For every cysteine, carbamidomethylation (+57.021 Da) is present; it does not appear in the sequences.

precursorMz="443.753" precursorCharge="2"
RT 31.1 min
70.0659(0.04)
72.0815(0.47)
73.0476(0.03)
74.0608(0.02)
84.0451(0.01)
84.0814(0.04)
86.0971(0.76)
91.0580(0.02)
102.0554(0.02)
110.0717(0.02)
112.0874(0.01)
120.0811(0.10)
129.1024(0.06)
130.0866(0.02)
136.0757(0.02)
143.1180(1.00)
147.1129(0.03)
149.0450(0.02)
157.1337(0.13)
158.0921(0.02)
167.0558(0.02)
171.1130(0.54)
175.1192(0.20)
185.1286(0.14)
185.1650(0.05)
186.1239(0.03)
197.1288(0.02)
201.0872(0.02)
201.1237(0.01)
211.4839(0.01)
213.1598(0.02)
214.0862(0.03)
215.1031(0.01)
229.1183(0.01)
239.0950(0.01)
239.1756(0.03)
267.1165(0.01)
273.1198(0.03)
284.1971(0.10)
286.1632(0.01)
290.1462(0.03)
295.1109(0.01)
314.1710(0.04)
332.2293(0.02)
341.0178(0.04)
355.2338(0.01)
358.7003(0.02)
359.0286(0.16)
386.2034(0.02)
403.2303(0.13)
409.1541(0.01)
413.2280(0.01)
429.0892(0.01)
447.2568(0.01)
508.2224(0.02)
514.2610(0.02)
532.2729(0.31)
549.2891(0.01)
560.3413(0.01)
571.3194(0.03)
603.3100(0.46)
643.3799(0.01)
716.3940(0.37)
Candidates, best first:
1. AVLAEIDR, near certain
Monoisotopic mass: 885.4920 Da; Matched intensity: 83%; Bond coverage: 6 of 7; Species: Cupriavidus necator; Observed mass: 885.491 Da
Fragment matches:
72.08,imm V
84.05,imm E-H2O
86.10,imm L/I
102.06,imm E
112.09,imm R-NH3
143.12,a2
157.13,internal-LA-CO
158.09,y1-NH3
171.11,b2
175.12,y1
185.13,internal-LA
185.17,internal-VL-CO
201.09,internal-AE
201.12,internal-ID-CO
213.16,internal-VL
229.12,internal-ID
273.12,y2-NH3
284.20,b3
290.15,y2
314.17,internal-LAE
355.23,b4
358.70,y6 2+
386.20,y3-NH3
403.23,y3
514.26,y4-H2O
532.27,y4
603.31,y5
716.39,y6

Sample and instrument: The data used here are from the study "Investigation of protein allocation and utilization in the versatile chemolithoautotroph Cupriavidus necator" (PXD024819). Origin (species): Cupriavidus necator H16. The sample: strain: H16 (DSM 428); genome: GCA_000009285.2; material: whole cells; setting: chemostat steady state; medium: minimal medium, ammonium limitation (fructose carbon source); dilution rate: 0.25 per hour. Digestion of the proteins employed trypsin. MS/MS on Q Exactive HF, fragmentation by HCD.